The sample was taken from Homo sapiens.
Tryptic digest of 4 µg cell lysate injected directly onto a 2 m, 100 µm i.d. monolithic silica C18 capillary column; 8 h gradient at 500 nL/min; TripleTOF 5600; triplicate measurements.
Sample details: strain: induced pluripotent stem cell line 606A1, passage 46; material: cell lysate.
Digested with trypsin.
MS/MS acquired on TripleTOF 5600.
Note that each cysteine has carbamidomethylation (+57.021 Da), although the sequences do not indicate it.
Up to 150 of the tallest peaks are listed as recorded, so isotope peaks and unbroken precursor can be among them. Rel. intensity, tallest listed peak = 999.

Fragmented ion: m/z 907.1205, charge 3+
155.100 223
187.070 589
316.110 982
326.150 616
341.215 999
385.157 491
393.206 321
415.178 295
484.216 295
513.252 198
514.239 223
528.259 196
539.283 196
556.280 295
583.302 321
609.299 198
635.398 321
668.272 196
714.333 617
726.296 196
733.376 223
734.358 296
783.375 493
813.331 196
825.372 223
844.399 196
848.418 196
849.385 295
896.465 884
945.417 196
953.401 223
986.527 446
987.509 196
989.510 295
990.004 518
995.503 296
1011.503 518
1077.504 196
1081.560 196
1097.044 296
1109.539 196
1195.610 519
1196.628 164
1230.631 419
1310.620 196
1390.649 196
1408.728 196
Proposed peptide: DAEVIVDWRPLDDALDSSSILYAR - highly likely, 90%
PTMs: none
Explained intensity: 32%
Cleavages seen: 9 of 23
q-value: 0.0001
Taxon: Homo sapiens
Order not shown by the fragments: D1-A2, V6-D7, R9-D13, A14-L15, D16-S19, I20-R24
Ions assigned:
  635.398 y5+
  1011.503 y9+
  1195.610 y11+
  896.465 y16++
  989.510 y17++
  187.070 b2+
  316.110 b3+
  415.178 b4+
  528.259 b5+
  990.004 y17++ M+1